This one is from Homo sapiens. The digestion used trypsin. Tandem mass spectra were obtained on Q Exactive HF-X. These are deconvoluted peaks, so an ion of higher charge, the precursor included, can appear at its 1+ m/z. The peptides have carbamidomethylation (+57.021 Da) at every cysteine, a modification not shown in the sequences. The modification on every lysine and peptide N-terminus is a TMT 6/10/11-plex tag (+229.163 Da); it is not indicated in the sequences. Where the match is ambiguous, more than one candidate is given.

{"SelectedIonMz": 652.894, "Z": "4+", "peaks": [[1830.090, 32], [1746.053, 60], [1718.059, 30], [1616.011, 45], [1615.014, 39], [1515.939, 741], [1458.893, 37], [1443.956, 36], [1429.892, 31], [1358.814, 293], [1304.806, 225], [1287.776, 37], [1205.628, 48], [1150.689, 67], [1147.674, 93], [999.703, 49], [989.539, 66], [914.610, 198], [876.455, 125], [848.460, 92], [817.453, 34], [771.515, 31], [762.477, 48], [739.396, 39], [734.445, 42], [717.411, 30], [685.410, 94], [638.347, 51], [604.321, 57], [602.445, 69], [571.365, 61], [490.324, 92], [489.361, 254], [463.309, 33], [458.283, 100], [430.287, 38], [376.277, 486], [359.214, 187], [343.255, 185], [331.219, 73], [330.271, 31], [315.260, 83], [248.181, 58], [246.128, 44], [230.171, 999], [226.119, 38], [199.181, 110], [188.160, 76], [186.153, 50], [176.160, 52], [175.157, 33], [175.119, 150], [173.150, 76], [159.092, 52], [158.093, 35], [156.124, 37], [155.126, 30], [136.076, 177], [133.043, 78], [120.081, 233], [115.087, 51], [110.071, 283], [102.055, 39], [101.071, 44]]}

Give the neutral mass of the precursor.
(m/z − 1.00728) × 4 = 2607.547 Da.

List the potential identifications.
LKVDKEDVMTCLIK
How sure: 99%

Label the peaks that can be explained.
imm. E = 102.055; imm. C(cam) = 133.043; tag ion = 230.171; a1 = 315.260; b1 = 343.255; y1 = 376.277; y2 = 489.361; y3 = 602.445; y4 = 762.477; b4 = 914.610; b7 = 1515.939; b8 = 1615.014; b8 isotope = 1616.011; a9 = 1718.059; b9 = 1746.053

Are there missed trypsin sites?
The number of missed sites is 2: after K2 and K5.

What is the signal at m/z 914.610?
Peak at m/z 914.610, assigned b4: the first 4 residues (LKVD), charge 1+.